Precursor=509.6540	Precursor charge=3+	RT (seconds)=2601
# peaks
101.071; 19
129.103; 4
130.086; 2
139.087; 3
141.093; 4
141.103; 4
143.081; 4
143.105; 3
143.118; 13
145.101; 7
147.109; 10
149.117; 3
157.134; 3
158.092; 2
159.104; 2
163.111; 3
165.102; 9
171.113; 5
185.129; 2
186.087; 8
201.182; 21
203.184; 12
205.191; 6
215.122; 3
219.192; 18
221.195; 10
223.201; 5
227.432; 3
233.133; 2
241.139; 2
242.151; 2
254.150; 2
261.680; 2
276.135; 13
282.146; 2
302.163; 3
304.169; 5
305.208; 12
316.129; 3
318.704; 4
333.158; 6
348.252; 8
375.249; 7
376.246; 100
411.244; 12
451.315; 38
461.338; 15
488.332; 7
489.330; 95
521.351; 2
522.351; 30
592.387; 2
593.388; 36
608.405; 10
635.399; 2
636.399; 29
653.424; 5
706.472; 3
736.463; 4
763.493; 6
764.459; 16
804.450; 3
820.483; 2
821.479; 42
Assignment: (+304.21)-AIFQGIAAK(+304.21) (confidence 0.99)
PTMs: an iTRAQ 8-plex tag on the N-terminus and an iTRAQ 8-plex tag on K9; Chemical formula: C57[13C]14H119N17[15N]2O17; Intensity explained: 72%; Cleavages seen: 8 of 8; Taxon: Capra hircus; Measured neutral mass: 1525.940 Da
Fragment assignments: 101.071 [immonium Q], 143.081 [int AA], 143.118 [int GI-CO], 157.134 [int IA-CO], 158.092 [int QG-CO], 171.113 [int GI], 185.129 [int IA], 186.087 [int QG], 242.151 [int GIA], 261.680 [y2++], 276.135 [int FQ], 305.208 [tag ion], 348.252 [a1], 376.246 [b1], 451.315 [y1], 461.338 [a2], 489.330 [b2], 522.351 [y2], 593.388 [y3], 608.405 [a3], 636.399 [b3], 706.472 [y4], 736.463 [a4], 763.493 [y5], 764.459 [b4], 804.450 [b5-NH3], 821.479 [b5]

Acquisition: Sample source (organism): Capra hircus. Sample conditions: strain: Anhui white goat; material: ovary; itraq mix: prepubertal and pubertal ovaries. The peptides result from digestion with trypsin. The mass spectrometer used for acquisition was Q Exactive HF.